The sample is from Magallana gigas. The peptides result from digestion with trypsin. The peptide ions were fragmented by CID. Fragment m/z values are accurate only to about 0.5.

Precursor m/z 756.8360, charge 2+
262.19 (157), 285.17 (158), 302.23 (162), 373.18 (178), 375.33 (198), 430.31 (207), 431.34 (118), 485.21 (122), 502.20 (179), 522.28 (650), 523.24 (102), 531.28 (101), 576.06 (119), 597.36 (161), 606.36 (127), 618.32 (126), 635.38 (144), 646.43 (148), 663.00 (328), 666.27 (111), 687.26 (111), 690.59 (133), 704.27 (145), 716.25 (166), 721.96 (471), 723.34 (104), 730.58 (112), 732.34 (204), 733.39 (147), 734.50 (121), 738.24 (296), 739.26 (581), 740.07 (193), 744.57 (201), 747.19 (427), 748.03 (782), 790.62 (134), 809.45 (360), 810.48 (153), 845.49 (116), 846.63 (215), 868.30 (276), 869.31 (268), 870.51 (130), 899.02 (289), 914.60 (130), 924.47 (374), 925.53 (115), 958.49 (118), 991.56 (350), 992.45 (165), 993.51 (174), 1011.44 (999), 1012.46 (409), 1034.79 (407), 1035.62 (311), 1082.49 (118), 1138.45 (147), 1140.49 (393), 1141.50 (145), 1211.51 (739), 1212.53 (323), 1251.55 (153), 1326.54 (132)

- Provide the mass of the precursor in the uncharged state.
  1511.657 Da; that is (m/z − 1.00728) times 2.

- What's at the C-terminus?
  Residue: lysine (K).

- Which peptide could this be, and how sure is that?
  WDAESDC(+71.04)IFLDK
Confidence: very likely

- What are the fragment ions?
  y8 1011.44; precursor-H2O++ 748.03; y10 1211.51; y4 522.28; y8 13C 1012.46; y9 1140.49; y7 924.47; y6 809.45; y10 13C 1212.53; y3 375.33; b4 502.20; b3 373.18; y8-H2O 993.51; b2 302.23; y2 262.19; y6 13C 810.48; b10 1251.55; b9 1138.45; b6 704.27; y9 13C 1141.50; y5 635.38; y11 1326.54; y10++ 606.36; y5-NH3 618.32; y7 13C 925.53; y4 13C 523.24

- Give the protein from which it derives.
  Annexin (CGI_10019493, K1RTF1), residues 259 to 270; it is shared, with other genes numbering 3.

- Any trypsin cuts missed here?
  No missed sites.

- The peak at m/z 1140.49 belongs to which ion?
  For m/z 1140.49, the assignment is y9: the last 9 residues (ESDCIFLDK), charge 1+.

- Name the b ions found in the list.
  b2, b3, b4, b6, b9 and b10.